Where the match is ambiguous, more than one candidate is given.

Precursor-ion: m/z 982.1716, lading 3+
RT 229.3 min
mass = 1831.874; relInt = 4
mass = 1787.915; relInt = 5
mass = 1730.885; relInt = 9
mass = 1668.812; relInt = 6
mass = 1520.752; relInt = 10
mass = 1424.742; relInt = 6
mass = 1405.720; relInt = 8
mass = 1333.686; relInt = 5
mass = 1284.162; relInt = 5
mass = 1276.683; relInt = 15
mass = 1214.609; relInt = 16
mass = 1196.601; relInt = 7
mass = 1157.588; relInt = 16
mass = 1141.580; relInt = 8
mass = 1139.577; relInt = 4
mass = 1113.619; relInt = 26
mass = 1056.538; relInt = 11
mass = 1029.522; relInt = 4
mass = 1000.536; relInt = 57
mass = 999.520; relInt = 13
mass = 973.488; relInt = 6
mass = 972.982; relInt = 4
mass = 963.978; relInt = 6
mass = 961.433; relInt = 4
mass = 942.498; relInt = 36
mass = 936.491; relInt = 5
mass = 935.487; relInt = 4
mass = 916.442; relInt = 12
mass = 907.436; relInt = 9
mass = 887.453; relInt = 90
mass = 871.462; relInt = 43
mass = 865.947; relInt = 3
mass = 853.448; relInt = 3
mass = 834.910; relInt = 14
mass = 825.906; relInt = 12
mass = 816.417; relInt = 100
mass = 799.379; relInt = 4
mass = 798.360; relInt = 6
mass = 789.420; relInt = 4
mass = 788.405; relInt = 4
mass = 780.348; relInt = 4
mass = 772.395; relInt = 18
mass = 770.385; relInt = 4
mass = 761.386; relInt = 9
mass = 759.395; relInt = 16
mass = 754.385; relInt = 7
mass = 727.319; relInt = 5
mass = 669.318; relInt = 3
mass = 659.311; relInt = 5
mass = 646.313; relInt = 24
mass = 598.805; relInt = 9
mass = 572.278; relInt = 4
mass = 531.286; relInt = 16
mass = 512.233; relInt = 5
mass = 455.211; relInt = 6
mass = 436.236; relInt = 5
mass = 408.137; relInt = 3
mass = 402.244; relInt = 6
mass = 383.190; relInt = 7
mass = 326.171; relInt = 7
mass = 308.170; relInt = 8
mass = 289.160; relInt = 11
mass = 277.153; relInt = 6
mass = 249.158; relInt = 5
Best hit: H[Carbamidomethyl]ITYSLVAGGTGPLDEYLIAGLDEINR (likely)
What each peak is: y7+ = 816.417, y8+ = 887.453, y9+ = 1000.536, b7+ = 871.462, b8+ = 942.498, y10+ = 1113.619, y5+ = 646.313, b6+ = 772.395, b12+ = 1214.609, y4+ = 531.286, b11+ = 1157.588, y6+ = 759.395, y11+ = 1276.683, b16++ = 834.910, b9+ = 999.520, b16-H2O++ = 825.906, b17++ = 916.442, b10+ = 1056.538, y2+ = 289.160, y13+ = 1520.752, b17-H2O++ = 907.436, b12-H2O++ = 598.805, y15+ = 1730.885, b15-H2O++ = 761.386, b2+ = 308.170, y12+ = 1405.720, b6-H2O+ = 754.385, internal PLD = 326.171, b12-H2O+ = 1196.601, internal GPLD = 383.190, internal PLDE = 455.211, y18++ = 973.488, y3+ = 402.244, internal YL = 277.153, b16+ = 1668.812, b14+ = 1424.742, b18-H2O++ = 963.978, internal YL-CO = 249.158, b7++ = 436.236, b5+ = 659.311, y16+ = 1787.915, b18++ = 972.982, b4+ = 572.278, b11-H2O+ = 1139.577, b17+ = 1831.874, b19++ = 1029.522, b15++ = 770.385, internal DEY = 408.137, b7-H2O+ = 853.448, y15++ = 865.947

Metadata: Protease for the digest: trypsin. MS instrument: Q Exactive | fragmentation: HCD.